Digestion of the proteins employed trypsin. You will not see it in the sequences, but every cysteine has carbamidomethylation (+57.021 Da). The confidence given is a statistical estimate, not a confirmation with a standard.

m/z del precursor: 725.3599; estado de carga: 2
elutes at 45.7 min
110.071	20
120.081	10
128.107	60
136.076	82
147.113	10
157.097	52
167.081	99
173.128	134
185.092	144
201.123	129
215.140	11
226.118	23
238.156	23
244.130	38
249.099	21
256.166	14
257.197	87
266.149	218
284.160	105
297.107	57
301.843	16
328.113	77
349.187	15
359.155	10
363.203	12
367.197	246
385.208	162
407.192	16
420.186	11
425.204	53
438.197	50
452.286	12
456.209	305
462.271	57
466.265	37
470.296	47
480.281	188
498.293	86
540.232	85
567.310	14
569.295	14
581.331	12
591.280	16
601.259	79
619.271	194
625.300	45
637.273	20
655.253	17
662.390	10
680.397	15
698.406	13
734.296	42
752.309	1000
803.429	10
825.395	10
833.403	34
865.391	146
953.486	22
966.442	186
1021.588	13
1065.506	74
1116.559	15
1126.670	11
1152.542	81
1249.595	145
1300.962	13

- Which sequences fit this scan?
  VTPSVTIPDDKYD
Estimated probability: 99%
Close rivals: -

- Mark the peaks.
  297.107	y2
425.204	y3
540.232	y4
655.253	y5
752.309	y6
865.391	y7
966.442	y8
1065.506	y9
1152.542	y10
1249.595	y11
625.300	y11^2+
201.123	b2
385.208	b4
698.406	b7
407.192	y3-H2O
734.296	y6-H2O
367.197	b4-H2O
466.265	b5-H2O
567.310	b6-H2O
680.397	b7-H2O
173.128	a2
157.097	internal-PS-CO
167.081	internal-PS-H2O
185.092	internal-PS
215.140	internal-TI
244.130	internal-DK
266.149	internal-PSV-H2O
284.160	internal-PSV
328.113	internal-PDD
359.155	internal-DDK
456.209	internal-PDDK
498.293	internal-PSVTI
619.271	internal-PDDKY
136.076	imm Y

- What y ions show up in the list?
  y2, y3, y4, y5, y6, y7, y8, y9, y10 and y11.

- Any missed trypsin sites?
  Yes, 1: after K11.